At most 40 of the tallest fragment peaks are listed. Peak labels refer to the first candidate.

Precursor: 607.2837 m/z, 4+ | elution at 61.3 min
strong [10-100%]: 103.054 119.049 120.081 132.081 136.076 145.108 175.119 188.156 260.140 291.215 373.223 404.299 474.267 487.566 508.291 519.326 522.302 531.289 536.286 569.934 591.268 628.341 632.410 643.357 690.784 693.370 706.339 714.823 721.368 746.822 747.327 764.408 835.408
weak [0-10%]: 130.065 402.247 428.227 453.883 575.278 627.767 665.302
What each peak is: nothing assigned
What it could be: none found
Measured neutral mass: 2425.106 Da

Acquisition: Sample source (organism): Homo sapiens. Sample details: material: brain vessel tissue; groups in itraq mix: control and three intracranial aneurysm subgroups (pooled). Digested with trypsin. Spectra from LTQ Orbitrap, fragmentation method HCD.